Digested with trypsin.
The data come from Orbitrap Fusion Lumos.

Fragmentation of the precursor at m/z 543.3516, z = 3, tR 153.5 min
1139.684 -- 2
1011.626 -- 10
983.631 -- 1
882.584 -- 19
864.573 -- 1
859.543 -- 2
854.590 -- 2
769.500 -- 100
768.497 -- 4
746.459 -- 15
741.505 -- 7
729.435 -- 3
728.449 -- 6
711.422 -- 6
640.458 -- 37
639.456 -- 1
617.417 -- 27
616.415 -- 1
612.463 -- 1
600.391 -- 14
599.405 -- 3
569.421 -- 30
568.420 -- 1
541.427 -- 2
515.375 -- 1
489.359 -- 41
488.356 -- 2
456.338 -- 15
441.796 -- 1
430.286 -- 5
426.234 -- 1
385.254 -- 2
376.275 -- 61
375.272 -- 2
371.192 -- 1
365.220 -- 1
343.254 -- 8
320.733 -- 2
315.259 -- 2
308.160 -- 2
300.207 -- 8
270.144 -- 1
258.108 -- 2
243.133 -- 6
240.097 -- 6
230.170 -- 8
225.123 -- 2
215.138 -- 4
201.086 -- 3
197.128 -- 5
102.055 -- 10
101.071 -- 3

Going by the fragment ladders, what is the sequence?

For precursor m/z 543.3516 and charge 3+: neutral mass 1627.033 Da.

y series | from C-terminus | start H2O + H+ (19.018):
y1 376.275: +357.257 = K(+229.16)
y2 489.359: +113.084 = L/I
y3 617.417: +128.058 = Q
y4 746.459: +129.042 = E
y5 859.543: +113.084 = L/I
From the last y ion to the intact peptide (MH+): 768.50 = a gap (residues unknown)

b series, reading in from the N-terminus, initial value a proton (1.007):
b1 343.254: +342.247 = L/I with the terminal +229.16
b2 456.338: +113.084 = L/I
b3 569.421: +113.083 = L/I
b4 640.458: +71.037 = A
b5 769.500: +129.042 = E
b6 882.584: +113.084 = L/I
b7 1011.626: +129.042 = E
b8 1139.684: +128.058 = Q
Beyond the last b ion, up to the whole peptide (MH+, less water): 470.35 = a gap consistent with K(+229.16) + L/I

The peptide in the match is [+229.1629]-ILLAELEQLK[+229.1629], at 1627.033 Da by calculation. The ladders do not distinguish L from I.

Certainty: 0.99
Interpreted peaks: 101.071 immonium Q | 102.055 immonium E | 201.086 internal AE | 215.138 internal EL-CO | 225.123 internal EL-H2O | 230.170 intact tag | 240.097 internal EQ-H2O | 243.133 internal EL | 258.108 internal EQ | 315.259 a(1) | 343.254 b(1) | 365.220 y(4)-NH3^2+ | 371.192 internal LEQ | 376.275 y(1) | 456.338 b(2) | 489.359 y(2) | 541.427 a(3) | 569.421 b(3) | 599.405 y(3)-H2O | 600.391 y(3)-NH3 | 612.463 a(4) | 617.417 y(3) | 640.458 b(4) | 728.449 y(4)-H2O | 729.435 y(4)-NH3 | 741.505 a(5) | 746.459 y(4) | 769.500 b(5) | 854.590 a(6) | 859.543 y(5) | 864.573 b(6)-H2O | 882.584 b(6) | 983.631 a(7) | 1011.626 b(7) | 1139.684 b(8)